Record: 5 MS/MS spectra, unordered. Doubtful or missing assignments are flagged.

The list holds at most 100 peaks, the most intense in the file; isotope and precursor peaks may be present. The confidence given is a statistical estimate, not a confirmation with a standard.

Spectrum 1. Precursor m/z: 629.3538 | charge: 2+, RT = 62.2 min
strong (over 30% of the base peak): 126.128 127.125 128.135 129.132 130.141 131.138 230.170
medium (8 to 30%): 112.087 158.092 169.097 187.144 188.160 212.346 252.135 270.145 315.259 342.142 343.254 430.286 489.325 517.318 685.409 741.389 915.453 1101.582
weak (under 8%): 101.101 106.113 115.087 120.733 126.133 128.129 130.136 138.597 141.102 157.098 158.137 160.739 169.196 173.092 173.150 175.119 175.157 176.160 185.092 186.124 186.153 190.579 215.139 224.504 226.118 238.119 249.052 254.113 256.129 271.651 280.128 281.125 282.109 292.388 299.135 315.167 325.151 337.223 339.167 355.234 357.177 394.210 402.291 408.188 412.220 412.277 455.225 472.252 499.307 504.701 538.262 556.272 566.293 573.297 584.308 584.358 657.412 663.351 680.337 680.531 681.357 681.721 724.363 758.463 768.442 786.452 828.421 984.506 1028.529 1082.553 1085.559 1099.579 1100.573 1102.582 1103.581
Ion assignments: tag ion at 230.170; reporter at 131.138; reporter at 129.132; reporter at 127.125; reporter at 128.135; reporter at 130.141; reporter at 126.128; b3 at 517.318; int. PAT at 270.145; a1 at 315.259; b2 at 430.286; b1 at 343.254; int. PAT-H2O at 252.135; b5 at 685.409; y7 at 741.389; immonium R-NH3 at 112.087; y1-NH3 at 158.092; y3-NH3 at 342.142; y9 at 915.453; a3 at 489.325; b3-H2O at 499.307; y4-NH3 at 455.225; a5 at 657.412; y7-NH3 at 724.363; y5 at 573.297; y4 at 472.252; reporter at 130.136; y8 at 828.421; int. SPA-H2O at 238.119; y5-NH3 at 556.272; int. SPA at 256.129; b6-H2O at 768.442; b2-H2O at 412.277; a6 at 758.463; a2 at 402.291; reporter at 126.133; b6 at 786.452; y1 at 175.119; reporter at 128.129; int. SPAT at 357.177
Best hit: [+229.1629]-LSSPATLN[-17.0265]SR
Confidence in the match: 70%
Competing matches: none in contention

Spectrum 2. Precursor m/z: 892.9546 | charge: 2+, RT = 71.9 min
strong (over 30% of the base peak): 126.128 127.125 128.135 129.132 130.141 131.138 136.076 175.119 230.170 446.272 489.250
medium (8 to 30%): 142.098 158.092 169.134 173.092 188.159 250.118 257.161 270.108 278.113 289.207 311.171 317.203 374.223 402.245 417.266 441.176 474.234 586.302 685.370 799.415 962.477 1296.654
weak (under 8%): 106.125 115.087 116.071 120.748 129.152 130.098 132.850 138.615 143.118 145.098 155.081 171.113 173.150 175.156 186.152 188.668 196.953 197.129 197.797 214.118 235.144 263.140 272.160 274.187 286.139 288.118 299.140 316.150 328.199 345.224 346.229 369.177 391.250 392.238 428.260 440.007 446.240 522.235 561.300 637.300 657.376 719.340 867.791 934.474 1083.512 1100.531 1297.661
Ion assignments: reporter at 128.135; b3 at 489.250; reporter at 126.128; reporter at 127.125; reporter at 131.138; tag ion at 230.170; y4 at 446.272; y1 at 175.119; immonium Y at 136.076; reporter at 130.141; reporter at 129.132; int. PVN at 311.171; b6 at 799.415; y11 at 1296.654; y2-NH3 at 257.161; b1 at 317.203; int. PV-CO at 169.134; int. PVNY at 474.234; b4 at 586.302; y1-NH3 at 158.092; b5 at 685.370; int. NY-CO at 250.118; a1 at 289.207; int. GDP at 270.108; b2 at 374.223; int. NYY at 441.176; int. TA at 173.092; b7 at 962.477; int. NY at 278.113; int. PV at 197.129; int. AV-CO at 143.118; int. YV-CO at 235.144; y11 isotope at 1297.661; y3-NH3 at 328.199; int. DTA at 288.118; y2 at 274.187; y4-H2O at 428.260; y3 at 345.224; y5 at 561.300; a5 at 657.376; int. PVNYY at 637.300; int. YV at 263.140; int. VN at 214.118; int. TA-CO at 145.098; int. AV at 171.113; y9 at 1100.531; int. GDPV at 369.177; int. VDT at 316.150; y9-NH3 at 1083.512; int. TAV at 272.160; int. TA-H2O at 155.081
Best hit: [+229.1629]-SGDPVNYYVDTAVR
Confidence in the match: 99%
Competing matches: none in contention

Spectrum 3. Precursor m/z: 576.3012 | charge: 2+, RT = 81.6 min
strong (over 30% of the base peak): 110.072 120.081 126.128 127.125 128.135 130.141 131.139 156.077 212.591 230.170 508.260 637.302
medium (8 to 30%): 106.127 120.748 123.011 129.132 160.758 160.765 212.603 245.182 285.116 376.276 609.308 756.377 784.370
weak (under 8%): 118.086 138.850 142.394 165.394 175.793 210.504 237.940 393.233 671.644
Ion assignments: y1 at 156.077; reporter at 127.125; immonium H at 110.072; b3 at 637.302; reporter at 128.135; reporter at 130.141; reporter at 131.139; b2 at 508.260; immonium F at 120.081; tag ion at 230.170; reporter at 126.128; reporter at 129.132; a3 at 609.308; a4 at 756.377; b4 at 784.370; b1 at 393.233
Best hit: [+229.1629]-YDEFLVH
Confidence in the match: 95%
Competing matches: none in contention

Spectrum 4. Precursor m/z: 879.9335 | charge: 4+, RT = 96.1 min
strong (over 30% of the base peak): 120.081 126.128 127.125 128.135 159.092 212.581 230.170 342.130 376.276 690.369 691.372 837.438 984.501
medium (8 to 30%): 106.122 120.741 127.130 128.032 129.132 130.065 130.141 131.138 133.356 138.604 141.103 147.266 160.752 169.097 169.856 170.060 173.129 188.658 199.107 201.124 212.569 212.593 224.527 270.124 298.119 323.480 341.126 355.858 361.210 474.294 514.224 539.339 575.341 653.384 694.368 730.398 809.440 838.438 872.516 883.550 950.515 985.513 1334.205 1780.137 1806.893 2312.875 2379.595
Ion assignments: b4 at 690.369; immonium F at 120.081; reporter at 126.128; int. PED at 342.130; reporter at 127.125; reporter at 128.135; tag ion at 230.170; immonium W at 159.092; b5 at 837.438; y1 at 376.276; b6 at 984.501; b4 isotope at 691.372; reporter at 131.138; int. PA at 169.097; b1 at 361.210; reporter at 130.141; b2 at 474.294; reporter at 129.132; int. TV-CO at 173.129; b6 isotope at 985.513; b5 isotope at 838.438; int. TV at 201.124; a5 at 809.440; y6 at 950.515; int. PA-CO at 141.103; b3 at 575.341; y3 at 653.384; y2 at 539.339; reporter at 127.130
Best hit: [+229.1629]-MITDFFPEDITVEWQWNGQPAENYK[+229.1629]
Confidence in the match: 90%
Competing matches: none in contention

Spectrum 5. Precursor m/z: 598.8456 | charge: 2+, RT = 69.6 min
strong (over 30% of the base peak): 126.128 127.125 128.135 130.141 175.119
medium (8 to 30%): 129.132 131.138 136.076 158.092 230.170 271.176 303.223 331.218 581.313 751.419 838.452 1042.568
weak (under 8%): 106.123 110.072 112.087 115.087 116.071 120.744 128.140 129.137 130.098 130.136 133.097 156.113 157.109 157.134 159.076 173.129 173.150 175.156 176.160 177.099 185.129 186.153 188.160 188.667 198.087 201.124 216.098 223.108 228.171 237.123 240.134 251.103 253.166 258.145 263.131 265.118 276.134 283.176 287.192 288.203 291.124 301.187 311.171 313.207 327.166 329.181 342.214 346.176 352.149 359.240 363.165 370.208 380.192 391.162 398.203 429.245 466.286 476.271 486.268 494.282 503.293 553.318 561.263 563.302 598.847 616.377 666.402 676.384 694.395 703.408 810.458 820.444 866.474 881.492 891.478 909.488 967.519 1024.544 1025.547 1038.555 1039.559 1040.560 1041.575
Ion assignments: reporter at 126.128; reporter at 127.125; y1 at 175.119; reporter at 130.141; reporter at 128.135; reporter at 131.138; tag ion at 230.170; reporter at 129.132; b3 at 581.313; b5 at 751.419; y1-NH3 at 158.092; b6 at 838.452; immonium Y at 136.076; b1 at 331.218; a1 at 303.223; y2-NH3 at 271.176; b2 at 494.282; b6-H2O at 820.444; a6 at 810.458; int. GSA-H2O at 198.087; b4 at 694.395; immonium R-NH3 at 112.087; b3-H2O at 563.302; y8 at 866.474; int. AL-CO at 157.134; int. GSA at 216.098; a3 at 553.318; y7 at 703.408; int. SL at 201.124; y5 at 503.293; int. YS at 251.103; y2 at 288.203; int. SLG-H2O at 240.134; a2 at 466.286; y3-NH3 at 342.214; a4 at 666.402; int. AL at 185.129; y3 at 359.240; int. SA at 159.076; int. SLG at 258.145; int. LGSA at 329.181; reporter at 128.140; a7 at 881.492; y1-H2O at 157.109; reporter at 130.136; y5-NH3 at 486.268; b7-H2O at 891.478; int. YS-CO at 223.108; reporter at 129.137; y6 at 616.377; int. SL-CO at 173.129; b4-H2O at 676.384; precursor²⁺ at 598.847; y4-NH3 at 429.245; b7 at 909.488; b2-H2O at 476.271
Best hit: [+229.1629]-TYSLGSALR
Confidence in the match: 99%
Competing matches: none in contention

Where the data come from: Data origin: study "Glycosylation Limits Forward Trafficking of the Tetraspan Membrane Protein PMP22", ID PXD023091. This sample is of Homo sapiens origin. The study asks how N-glycosylation and ER quality control factors limit plasma membrane trafficking of PMP22 and its Charcot-Marie-Tooth disease variants. Myc-tagged wild type, glycosylation-deficient N41Q and unstable L16P PMP22 were expressed in HEK293 cells and co-immunoprecipitated with anti-myc beads; interacting proteins were quantified by TMT 6-plex against mock (untagged) controls. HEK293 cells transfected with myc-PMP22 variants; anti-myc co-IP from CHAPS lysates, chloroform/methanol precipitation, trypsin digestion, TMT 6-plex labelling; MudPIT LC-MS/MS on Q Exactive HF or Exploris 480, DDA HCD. Proteolytic enzyme: trypsin. Precursors were fragmented using HCD.